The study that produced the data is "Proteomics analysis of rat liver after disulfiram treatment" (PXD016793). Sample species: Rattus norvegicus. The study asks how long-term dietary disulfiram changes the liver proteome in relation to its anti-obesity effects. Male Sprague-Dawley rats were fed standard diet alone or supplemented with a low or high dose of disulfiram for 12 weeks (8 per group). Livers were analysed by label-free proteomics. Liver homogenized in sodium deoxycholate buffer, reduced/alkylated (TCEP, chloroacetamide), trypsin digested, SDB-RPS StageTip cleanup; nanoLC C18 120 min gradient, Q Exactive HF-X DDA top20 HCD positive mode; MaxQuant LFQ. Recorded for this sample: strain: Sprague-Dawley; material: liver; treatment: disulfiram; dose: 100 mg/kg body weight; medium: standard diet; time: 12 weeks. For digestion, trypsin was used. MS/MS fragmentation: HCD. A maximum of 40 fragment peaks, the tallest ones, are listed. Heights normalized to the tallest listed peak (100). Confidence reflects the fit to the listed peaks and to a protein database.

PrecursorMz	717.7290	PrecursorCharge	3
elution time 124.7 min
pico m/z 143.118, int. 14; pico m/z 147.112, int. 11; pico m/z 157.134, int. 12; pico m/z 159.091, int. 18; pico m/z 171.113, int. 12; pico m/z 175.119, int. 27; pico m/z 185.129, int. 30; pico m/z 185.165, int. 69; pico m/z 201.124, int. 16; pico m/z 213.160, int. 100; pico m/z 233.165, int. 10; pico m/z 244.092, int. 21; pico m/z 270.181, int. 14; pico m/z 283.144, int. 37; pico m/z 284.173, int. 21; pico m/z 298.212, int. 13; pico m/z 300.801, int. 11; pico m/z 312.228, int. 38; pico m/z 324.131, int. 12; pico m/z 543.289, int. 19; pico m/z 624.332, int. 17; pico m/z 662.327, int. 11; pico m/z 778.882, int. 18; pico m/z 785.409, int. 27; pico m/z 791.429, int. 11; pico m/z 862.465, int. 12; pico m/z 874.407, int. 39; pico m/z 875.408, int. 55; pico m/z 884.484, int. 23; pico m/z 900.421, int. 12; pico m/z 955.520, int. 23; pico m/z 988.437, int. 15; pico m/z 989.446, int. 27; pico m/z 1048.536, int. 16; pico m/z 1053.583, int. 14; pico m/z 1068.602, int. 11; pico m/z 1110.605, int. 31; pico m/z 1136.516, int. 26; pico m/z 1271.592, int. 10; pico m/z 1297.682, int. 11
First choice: VIVIGIGN[+0.9840]SGGDLAVEISHTAK (0.85); else another sequence or form (0.15)
Molecular formula: C94H159N25O32
Calculated monoisotopic mass: 2150.1583 Da
Precursor error: +3.2 ppm
Explained intensity: 41%
Bonds covered: 10 of 21
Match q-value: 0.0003
Taxon: Rattus norvegicus
Measured neutral mass: 2150.165 Da
Residues whose order the peaks leave open: V1-I2, I4-I6, G7-S9, G10-D12, E16-I17, S18-A21
Matched peaks: y1 = 147.112, a2 = 185.165, y2-NH3 = 201.124, b2 = 213.160, internal-VIG = 270.181, b3 = 312.228, y5 = 543.289, y16 2+ = 778.882, y7 = 785.409, y8 = 884.484, y9 = 955.520, y10 = 1068.602, y13 = 1297.682